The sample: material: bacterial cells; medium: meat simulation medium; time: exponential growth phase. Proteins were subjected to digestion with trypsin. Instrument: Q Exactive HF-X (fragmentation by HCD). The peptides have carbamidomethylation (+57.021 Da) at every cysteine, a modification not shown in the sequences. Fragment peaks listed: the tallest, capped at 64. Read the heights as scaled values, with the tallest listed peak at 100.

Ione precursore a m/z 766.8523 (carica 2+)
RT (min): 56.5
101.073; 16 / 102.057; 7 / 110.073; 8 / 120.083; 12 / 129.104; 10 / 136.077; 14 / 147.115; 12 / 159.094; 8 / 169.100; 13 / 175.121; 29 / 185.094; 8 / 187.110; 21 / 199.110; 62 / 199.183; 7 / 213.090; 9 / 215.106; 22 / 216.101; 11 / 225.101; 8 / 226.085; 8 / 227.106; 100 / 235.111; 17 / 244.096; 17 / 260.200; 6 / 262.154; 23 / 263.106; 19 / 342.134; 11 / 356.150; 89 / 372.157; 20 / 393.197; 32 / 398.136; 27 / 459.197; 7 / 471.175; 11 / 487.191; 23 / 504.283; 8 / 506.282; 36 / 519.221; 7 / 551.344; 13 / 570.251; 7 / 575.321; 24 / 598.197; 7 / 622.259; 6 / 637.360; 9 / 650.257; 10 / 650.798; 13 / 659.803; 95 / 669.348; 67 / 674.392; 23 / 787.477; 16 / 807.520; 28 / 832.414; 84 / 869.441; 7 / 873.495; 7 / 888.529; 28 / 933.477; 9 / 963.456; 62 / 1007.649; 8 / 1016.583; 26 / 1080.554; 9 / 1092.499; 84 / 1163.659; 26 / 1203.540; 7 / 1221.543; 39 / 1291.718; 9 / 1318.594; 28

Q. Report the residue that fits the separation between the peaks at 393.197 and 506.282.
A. The separation is 113.085, consistent with leucine or isoleucine (L/I) at residue mass 113.084.

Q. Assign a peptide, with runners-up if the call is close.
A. VDPEEMYYLMSR [near certain]

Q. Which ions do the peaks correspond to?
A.
- 175.121: y1
- 262.154: y2
- 393.197: y3
- 506.282: y4
- 669.348: y5
- 832.414: y6
- 963.456: y7
- 1092.499: y8
- 1221.543: y9
- 1318.594: y10
- 659.803: y10++
- 215.106: b2
- 570.251: b5
- 1203.540: y9-H2O
- 650.798: y10-H2O++
- 187.110: a2
- 185.094: internal DP-CO
- 199.110: internal PE-CO
- 213.090: internal DP
- 227.106: internal PE
- 342.134: internal DPE
- 356.150: internal PEE
- 471.175: internal DPEE
- 487.191: internal PEEM
- 650.257: internal PEEMY
- 102.057: imm E
- 136.077: imm Y

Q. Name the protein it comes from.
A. Fe-S cluster assembly protein SufD (sufD, A0A5F0MEG0, Carnobacterium divergens), residues 375 to 386; the same sequence is also encoded elsewhere (other genes: 1).